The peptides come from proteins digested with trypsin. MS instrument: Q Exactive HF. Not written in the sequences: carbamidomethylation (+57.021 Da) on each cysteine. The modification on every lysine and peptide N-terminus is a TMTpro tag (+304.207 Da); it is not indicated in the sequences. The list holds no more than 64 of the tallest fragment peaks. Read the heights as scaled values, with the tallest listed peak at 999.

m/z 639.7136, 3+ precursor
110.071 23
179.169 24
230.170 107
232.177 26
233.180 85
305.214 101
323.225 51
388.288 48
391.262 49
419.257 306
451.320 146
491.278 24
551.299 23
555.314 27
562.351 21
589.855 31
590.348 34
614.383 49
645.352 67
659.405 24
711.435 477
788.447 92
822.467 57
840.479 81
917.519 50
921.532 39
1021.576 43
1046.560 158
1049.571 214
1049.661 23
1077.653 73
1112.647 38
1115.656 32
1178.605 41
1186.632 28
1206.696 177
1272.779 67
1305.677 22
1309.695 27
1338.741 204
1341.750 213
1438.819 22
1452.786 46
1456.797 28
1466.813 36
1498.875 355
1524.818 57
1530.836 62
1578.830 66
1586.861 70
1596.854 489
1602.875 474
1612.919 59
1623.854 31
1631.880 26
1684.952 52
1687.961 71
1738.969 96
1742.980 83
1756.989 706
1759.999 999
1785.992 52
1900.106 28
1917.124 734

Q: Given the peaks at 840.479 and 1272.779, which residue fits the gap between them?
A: The peaks are 432.300 apart, matching lysine (K) with a TMTpro tag with residue mass 432.302.

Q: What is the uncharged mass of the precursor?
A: 1916.119 Da, found by subtracting 1.00728 from the m/z and multiplying the difference by 3.

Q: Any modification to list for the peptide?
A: The answer is no.

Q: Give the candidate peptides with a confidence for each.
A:
- NPEKEPYK [99%]

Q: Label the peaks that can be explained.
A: 305.214 -> whole tag, 391.262 -> a1, 419.257 -> b1, 451.320 -> y1, 614.383 -> y2, 645.352 -> b3, 659.405 -> int(PEK), 711.435 -> y3, 788.447 -> int(PEKE), 822.467 -> y4-H2O, 840.479 -> y4, 1049.661 -> a4, 1077.653 -> b4, 1206.696 -> b5, 1272.779 -> y5, 1438.819 -> a7, 1466.813 -> b7, 1498.875 -> y7, 1917.124 -> p

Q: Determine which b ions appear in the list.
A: b1, b3, b4, b5 and b7.

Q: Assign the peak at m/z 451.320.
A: The peak at m/z 451.320 comes from y1, that is, the last residue (K), charge 1+.

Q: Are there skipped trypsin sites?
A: 1 found, after K4.

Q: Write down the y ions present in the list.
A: y1, y2, y3, y4, y5 and y7.